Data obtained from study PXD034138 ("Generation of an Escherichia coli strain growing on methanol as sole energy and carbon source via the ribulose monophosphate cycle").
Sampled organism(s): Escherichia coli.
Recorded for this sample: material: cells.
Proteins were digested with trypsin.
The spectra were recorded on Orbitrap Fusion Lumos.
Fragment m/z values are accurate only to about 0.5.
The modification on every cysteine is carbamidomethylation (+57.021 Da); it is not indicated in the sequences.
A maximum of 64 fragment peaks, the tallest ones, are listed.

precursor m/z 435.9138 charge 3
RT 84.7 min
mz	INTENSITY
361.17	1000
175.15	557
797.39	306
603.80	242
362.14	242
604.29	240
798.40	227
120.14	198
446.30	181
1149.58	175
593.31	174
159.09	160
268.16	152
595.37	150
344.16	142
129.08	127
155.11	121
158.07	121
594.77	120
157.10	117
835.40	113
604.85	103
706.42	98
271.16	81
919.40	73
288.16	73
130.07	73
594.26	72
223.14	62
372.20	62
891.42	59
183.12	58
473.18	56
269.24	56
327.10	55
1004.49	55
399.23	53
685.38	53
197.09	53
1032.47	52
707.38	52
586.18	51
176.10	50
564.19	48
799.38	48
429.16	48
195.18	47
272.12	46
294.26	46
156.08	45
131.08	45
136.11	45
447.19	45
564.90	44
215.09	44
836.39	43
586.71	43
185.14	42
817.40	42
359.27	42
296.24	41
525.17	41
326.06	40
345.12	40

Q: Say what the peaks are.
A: y_1 175.15; y_2 288.16; y_3 359.27; y_4 446.30; y_5 593.31; y_6 706.42; y_7 835.40; y_10 1149.58; y_11++ 603.80; b_2 157.10; y_2-NH3 271.16; y_11-H2O++ 594.77; a_2 129.08; y_1-NH3 or b_4++ 158.07; Imm-F 120.14; y_4 isotope 447.19; y_5 isotope 594.26; y_6 isotope 707.38; y_7 isotope 836.39

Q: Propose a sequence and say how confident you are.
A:
* VGTGRELFSALR (firm)

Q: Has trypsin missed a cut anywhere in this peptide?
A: The enzyme failed to cut after R5, giving a count of 1.

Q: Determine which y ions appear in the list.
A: y1, y2, y3, y4, y5, y6, y7, y10 and y11.

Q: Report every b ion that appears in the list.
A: b2.

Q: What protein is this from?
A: Phosphogluconate dehydratase (edd, P0ADF7), residues 577 to 588.